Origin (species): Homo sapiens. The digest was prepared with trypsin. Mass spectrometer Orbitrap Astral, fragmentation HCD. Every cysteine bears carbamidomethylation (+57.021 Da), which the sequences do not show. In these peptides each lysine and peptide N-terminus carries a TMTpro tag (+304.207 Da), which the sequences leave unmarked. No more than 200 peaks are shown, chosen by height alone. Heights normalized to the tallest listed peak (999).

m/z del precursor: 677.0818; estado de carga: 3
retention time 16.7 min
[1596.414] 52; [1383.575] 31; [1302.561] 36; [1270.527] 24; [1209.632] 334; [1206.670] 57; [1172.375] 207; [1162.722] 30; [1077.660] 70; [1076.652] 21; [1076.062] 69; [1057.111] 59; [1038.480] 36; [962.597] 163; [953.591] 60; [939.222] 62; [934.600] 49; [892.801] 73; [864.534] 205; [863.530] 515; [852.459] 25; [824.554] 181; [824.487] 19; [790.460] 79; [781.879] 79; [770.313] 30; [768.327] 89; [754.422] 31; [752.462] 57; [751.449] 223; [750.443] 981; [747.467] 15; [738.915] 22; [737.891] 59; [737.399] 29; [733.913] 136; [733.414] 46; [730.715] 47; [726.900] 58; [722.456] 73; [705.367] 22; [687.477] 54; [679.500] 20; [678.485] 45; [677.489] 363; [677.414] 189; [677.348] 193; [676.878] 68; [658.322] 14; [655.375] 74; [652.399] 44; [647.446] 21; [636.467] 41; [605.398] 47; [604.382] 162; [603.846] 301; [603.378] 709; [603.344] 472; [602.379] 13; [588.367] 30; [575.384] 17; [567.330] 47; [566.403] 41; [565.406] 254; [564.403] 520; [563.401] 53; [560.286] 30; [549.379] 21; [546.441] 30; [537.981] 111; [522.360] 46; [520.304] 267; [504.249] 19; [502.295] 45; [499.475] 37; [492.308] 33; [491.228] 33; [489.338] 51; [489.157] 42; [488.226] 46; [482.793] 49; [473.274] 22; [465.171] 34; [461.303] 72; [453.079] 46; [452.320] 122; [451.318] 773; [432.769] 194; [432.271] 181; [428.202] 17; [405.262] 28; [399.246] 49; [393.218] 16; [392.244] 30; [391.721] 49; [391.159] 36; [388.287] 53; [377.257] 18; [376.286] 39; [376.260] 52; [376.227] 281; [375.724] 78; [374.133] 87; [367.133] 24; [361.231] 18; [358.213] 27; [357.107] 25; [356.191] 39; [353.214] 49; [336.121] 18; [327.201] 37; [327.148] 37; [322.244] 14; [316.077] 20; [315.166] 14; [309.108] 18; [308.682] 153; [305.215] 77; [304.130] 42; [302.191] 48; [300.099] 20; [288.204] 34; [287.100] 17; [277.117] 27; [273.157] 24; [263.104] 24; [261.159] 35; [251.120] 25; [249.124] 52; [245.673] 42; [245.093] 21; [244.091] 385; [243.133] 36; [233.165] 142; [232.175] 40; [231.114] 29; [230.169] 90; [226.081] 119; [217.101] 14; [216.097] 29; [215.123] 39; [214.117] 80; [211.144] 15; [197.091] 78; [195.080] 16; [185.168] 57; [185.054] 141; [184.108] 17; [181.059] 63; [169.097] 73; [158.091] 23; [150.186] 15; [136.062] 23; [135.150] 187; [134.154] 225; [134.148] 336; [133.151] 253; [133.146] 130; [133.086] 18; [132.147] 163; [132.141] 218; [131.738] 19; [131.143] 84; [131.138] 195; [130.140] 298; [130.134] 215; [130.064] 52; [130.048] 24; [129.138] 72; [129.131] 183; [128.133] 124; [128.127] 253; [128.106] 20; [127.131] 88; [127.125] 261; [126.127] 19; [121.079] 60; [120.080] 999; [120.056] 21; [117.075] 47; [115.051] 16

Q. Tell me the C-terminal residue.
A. Lysine, i.e. K.

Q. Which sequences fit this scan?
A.
  ALNFLVNEFLLK, near certain

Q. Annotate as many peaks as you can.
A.
120.080	F immonium
126.127	tag reporter
127.125	tag reporter
127.131	tag reporter
128.127	tag reporter
128.133	tag reporter
129.131	tag reporter
129.138	tag reporter
130.134	tag reporter
130.140	tag reporter
131.138	tag reporter
131.143	tag reporter
132.141	tag reporter
132.147	tag reporter
133.146	tag reporter
133.151	tag reporter
134.148	tag reporter
134.154	tag reporter
135.150	tag reporter
214.117	int(VN)
216.097	int(NE-CO)
226.081	int(NE-H2O)
233.165	int(FL-CO)
244.091	int(NE)
245.093	int(NE) isotope
249.124	int(EF-CO)
261.159	int(FL)
277.117	int(EF)
305.215	tag ion
327.201	int(LVN)
391.159	int(NEF)
451.318	y1
452.320	y1 isotope
489.338	b2
564.403	y2
565.406	y2 isotope
575.384	a3
603.378	b3
604.382	b3 isotope
733.414	b4-NH3
750.443	b4
751.449	b4 isotope
824.554	y4
863.530	b5
864.534	b5 isotope
934.600	a6
953.591	y5
962.597	b6